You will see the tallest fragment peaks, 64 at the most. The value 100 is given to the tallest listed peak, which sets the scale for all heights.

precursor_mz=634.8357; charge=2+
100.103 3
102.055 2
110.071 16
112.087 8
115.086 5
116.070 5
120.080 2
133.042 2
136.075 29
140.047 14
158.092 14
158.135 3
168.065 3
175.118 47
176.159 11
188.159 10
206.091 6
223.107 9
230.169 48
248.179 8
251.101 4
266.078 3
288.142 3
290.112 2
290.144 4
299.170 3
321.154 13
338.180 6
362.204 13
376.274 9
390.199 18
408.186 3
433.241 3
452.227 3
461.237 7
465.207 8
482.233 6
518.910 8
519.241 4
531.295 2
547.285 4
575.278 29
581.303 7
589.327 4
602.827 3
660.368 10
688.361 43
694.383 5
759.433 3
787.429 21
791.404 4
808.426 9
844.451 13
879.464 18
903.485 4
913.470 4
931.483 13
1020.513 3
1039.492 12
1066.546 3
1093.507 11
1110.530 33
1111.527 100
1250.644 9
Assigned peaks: 112.09 -> R-17 immonium, 133.04 -> C(cam) immonium, 136.08 -> Y immonium, 158.09 -> y1-17, 175.12 -> y1, 223.11 -> SY-28 internal, 230.17 -> cleaved tag, 251.10 -> SY internal, 299.17 -> ANL internal, 321.15 -> y2-17, 338.18 -> y2, 362.20 -> a1, 390.20 -> b1, 408.19 -> y3-17, 433.24 -> a2, 461.24 -> b2, 465.21 -> y4-17, 482.23 -> y4, 547.29 -> a3, 575.28 -> b3, 581.30 -> y5, 660.37 -> a4, 688.36 -> b4, 694.38 -> y6, 759.43 -> a5, 787.43 -> b5, 791.40 -> y7-17, 808.43 -> y7, 844.45 -> b6, 879.46 -> y8, 903.49 -> a7, 913.47 -> b7-18, 931.48 -> b7
Plausible peptides:
1) [TMT6plex]-C[Carbamidomethyl]ANLVGSYR | 99%
Mass error: +1.8 ppm; Matched intensity: 59%; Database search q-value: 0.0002; Protein match: EGF-like domain-containing protein (NEMVEDRAFT_v1g22881, A7SBY9); Protein positions: 229-237; Species: Nematostella vectensis; Residues whose order the peaks leave open: none

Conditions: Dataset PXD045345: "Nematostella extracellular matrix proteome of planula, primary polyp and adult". In terms of species, the sample is from Nematostella vectensis. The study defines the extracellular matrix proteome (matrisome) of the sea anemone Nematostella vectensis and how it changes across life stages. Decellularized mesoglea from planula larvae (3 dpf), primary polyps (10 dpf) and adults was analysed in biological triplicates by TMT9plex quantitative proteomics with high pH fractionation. Recorded for this sample: material: decellularized mesoglea (extracellular matrix). The protein sample was treated with trypsin for digestion. Instrument of acquisition: Q Exactive.